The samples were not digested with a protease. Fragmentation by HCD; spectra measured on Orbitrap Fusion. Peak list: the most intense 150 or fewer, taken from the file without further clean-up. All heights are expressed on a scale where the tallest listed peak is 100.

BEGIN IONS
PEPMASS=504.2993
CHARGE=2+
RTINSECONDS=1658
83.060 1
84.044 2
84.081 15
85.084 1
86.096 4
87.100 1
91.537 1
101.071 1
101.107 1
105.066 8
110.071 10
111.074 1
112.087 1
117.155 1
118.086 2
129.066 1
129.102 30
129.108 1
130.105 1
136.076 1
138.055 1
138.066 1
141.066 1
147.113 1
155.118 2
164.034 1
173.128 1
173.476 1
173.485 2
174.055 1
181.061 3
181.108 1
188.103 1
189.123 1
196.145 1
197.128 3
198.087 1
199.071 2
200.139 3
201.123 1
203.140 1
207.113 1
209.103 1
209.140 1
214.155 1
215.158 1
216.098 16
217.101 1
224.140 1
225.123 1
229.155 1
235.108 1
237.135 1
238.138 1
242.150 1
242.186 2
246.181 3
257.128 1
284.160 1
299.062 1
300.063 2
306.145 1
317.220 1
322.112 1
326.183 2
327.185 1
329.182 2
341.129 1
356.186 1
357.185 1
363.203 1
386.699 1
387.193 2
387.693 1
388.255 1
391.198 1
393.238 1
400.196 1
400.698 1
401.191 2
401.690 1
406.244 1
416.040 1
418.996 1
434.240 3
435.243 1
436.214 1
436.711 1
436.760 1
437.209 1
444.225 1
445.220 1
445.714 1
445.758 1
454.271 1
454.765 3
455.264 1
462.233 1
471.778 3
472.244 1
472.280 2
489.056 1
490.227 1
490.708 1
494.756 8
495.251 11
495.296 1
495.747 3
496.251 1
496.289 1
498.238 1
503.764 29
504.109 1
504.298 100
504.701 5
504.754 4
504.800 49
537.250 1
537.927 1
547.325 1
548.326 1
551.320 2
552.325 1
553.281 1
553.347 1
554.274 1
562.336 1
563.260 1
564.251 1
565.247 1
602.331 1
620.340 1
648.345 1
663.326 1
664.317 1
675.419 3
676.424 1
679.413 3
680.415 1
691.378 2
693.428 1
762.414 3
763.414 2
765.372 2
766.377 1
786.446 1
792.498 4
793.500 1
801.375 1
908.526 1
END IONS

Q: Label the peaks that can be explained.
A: 504.30 precursor++; 504.80 precursor++ isotope; 216.10 b2; 84.08 immonium K-NH3; 86.10 immonium L/I; 792.50 y7; 762.41 b7; 246.18 y2; 434.24 internal KYAA; 679.41 y6; 118.09 y1; 84.04 immonium Q-NH3; 199.07 b2-NH3; 329.18 b3; 551.32 y5; 691.38 b6; 763.41 b7 isotope; 445.76 b8++; 317.22 y3; 620.34 b5; 101.07 immonium Q; 363.20 internal KYA; 793.50 y7 isotope; 602.33 b5-H2O; 229.16 y2-NH3; 136.08 immonium Y; 495.30 precursor-H2O++; 552.33 y5 isotope; 680.42 y6 isotope; 306.15 internal YAA; 188.10 a2; 198.09 b2-H2O; 101.11 immonium K; 388.26 y4; 85.08 immonium K-NH3 isotope; 87.10 immonium L/I isotope; 217.10 b2 isotope; 435.24 internal KYAA isotope

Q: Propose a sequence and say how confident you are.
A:
  SQIKYAAKV (99%)

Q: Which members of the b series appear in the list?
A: b2, b3, b5, b6, b7 and b8.

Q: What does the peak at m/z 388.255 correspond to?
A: It is y4 at m/z 388.255: the last 4 residues (AAKV), charge 1+.

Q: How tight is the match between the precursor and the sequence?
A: Using the theoretical m/z of 504.2978, one obtains an error of +2.9 ppm.

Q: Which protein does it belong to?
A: Antizyme inhibitor 1 (AZIN1, O14977), residues 118 to 126.